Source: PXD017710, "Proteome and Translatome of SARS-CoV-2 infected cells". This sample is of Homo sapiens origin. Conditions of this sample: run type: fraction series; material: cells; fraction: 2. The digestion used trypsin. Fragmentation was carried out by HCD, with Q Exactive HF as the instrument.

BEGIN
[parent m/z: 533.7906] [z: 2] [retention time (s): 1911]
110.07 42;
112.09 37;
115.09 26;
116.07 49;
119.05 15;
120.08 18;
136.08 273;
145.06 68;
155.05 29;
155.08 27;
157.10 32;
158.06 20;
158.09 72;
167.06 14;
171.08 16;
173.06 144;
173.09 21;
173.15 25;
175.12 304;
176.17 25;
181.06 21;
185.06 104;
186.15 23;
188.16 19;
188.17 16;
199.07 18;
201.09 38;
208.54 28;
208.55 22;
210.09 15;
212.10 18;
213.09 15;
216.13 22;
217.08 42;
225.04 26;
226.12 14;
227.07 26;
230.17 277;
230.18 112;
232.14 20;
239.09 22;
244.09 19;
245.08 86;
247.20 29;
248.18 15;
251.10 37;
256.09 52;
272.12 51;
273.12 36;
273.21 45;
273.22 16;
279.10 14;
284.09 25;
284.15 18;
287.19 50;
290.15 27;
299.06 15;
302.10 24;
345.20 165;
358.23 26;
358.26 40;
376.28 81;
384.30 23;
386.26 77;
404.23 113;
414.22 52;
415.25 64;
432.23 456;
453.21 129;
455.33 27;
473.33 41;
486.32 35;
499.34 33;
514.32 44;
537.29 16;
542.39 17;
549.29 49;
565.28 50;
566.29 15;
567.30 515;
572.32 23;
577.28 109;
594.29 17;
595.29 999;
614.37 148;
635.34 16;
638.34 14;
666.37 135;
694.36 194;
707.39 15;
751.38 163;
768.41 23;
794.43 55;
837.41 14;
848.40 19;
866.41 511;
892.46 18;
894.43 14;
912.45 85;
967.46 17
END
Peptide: [TMT6plex]-GVIDYDR
Reliability: highly likely
PTMs: a TMT 6/10/11-plex tag on the N-terminus; Elemental formula: C44[13C]4H76N11[15N]O15; Calculated mass: 1065.5658 Da; Mass error: +0.8 ppm; Explained intensity: 21%; Order not fixed by the main ion series: none
Peak labels:
m/z 175.12: y1
m/z 290.15: y2
m/z 453.21: y3
m/z 287.19: b1
m/z 386.26: b2
m/z 499.34: b3
m/z 614.37: b4
m/z 892.46: b6
m/z 158.09: y1-NH3
m/z 273.12: y2-NH3
m/z 358.26: a2
m/z 112.09: R-NH3 immonium
m/z 136.08: Y immonium
m/z 230.17: whole tag